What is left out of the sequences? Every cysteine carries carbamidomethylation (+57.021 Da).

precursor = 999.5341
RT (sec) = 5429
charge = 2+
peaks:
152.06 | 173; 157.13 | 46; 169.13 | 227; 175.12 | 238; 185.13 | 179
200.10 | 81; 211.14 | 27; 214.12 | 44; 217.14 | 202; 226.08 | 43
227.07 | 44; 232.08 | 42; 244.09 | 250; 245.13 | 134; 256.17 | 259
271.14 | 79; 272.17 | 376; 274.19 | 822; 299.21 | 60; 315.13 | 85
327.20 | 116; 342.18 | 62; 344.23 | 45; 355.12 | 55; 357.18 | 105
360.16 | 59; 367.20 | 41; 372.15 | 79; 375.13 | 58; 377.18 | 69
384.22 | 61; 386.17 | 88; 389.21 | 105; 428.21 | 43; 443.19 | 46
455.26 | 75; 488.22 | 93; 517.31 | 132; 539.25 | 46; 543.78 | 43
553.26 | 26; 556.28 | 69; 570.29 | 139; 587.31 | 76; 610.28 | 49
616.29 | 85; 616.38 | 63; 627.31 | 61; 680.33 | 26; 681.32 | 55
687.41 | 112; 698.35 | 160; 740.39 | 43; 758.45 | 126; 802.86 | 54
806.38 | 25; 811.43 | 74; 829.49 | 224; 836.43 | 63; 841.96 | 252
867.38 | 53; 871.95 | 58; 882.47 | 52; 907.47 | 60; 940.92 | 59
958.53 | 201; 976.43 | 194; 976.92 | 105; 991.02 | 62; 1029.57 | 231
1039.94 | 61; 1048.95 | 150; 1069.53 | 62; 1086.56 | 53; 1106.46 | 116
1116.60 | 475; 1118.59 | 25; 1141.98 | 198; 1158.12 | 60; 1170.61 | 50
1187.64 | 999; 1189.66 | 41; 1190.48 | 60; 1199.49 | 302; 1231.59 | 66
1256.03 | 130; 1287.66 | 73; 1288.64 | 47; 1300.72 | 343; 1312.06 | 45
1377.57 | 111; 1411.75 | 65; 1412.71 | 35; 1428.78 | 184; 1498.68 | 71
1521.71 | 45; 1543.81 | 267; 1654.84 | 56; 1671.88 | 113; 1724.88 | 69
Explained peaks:
| m/z | ion |
|---|---|
| 1187.64 | y_12 |
| 274.19 | y_2 |
| 1116.60 | y_11 |
| 1300.72 | y_13 |
| 1543.81 | y_15 |
| 256.17 | b_3 |
| 244.09 | QD internal |
| 175.12 | y_1 |
| 1029.57 | y_10 |
| 829.49 | y_8 |
| 958.53 | y_9 |
| 1428.78 | y_14 |
| 185.13 | b_2 |
| 698.35 | b_7 |
| 570.29 | b_6 |
| 517.31 | y_4 |
| 758.45 | y_7 |
| 327.20 | b_4 |
| 1671.88 | y_16 |
| 687.41 | y_6 |
| 357.18 | DQI internal |
| 389.21 | y_3 |
| 386.17 | AAQD internal |
| 315.13 | AQD internal |
| 200.10 | AQ internal |
| 271.14 | AAQ internal |
| 372.15 | QDQ internal |
| 455.26 | b_5 |
| 811.43 | b_8 |
| 1724.88 | b_18 |
| 1411.75 | y_14-NH3 |
| 616.38 | y_5 |
| 836.43 | y_16++ |
| 342.18 | AAAQ internal |
| 991.02 | p-NH3++ |
| 299.21 | a_4 |
| 907.47 | y_18++ |
| 871.95 | y_17++ |
| 1654.84 | y_16-NH3 |
| 681.32 | b_7-NH3 |
| 882.47 | b_9 |
| 1170.61 | y_12-NH3 |
| 157.13 | a_2 |
| 443.19 | AQDQ internal |
| 214.12 | AAA internal |
| 428.21 | DQIA internal |
| 553.26 | b_6-NH3 |
| 680.33 | b_7-H2O |
Possible sequences:
- LAAAQDQIASAEAAAVKDVR	99%
PTMs: none | Formula: C84H144N26O30 | Precursor error: -0.3 ppm | Bonds covered: 18 of 19 | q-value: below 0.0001 | Protein: ATP synthase subunit b (atpF, Q5LNH2) | Residues: 131-150 | Protein's organism: Ruegeria pomeroyi

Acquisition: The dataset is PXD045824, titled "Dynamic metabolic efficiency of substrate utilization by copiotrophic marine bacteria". Organisms in this study: Alteromonas macleodii and Ruegeria pomeroyi DSS-3. Recorded for this sample: strain: DSS-3; material: cells; medium: glucose + acetate. The peptides result from digestion with trypsin. Acquired on Orbitrap Fusion.